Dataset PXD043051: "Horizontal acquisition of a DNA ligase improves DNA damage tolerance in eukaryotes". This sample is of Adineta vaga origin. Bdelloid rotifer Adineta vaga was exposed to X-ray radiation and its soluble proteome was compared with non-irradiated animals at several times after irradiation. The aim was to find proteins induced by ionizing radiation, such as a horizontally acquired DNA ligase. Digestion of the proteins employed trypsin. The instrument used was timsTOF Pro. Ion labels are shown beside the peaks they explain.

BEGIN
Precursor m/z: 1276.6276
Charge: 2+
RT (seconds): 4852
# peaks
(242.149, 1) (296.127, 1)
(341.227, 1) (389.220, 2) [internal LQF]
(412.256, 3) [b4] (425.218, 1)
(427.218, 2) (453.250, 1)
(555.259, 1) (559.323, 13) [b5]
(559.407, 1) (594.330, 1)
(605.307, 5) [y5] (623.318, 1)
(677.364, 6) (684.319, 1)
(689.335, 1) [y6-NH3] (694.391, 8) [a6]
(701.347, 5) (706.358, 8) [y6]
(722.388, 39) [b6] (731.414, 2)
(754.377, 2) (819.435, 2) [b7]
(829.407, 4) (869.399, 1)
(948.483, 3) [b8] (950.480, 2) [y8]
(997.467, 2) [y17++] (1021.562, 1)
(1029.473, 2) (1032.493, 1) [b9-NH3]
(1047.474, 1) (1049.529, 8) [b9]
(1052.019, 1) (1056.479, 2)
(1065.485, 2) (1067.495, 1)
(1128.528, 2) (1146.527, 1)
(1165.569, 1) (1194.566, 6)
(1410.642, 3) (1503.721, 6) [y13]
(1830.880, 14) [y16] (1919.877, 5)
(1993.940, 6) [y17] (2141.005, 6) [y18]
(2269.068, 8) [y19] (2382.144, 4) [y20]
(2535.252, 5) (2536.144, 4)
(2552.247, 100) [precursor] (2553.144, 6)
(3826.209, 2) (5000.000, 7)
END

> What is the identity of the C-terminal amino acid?
Lysine, K.

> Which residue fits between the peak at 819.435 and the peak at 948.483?
A residue mass of 129.043, that of glutamate (E), matches the observed gap of 129.048.

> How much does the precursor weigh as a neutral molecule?
2551.241 Da, which is the difference m/z − 1.00728 multiplied by 2.

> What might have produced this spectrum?
AVLQFYPETPNQVDMITQQAMK - 0.99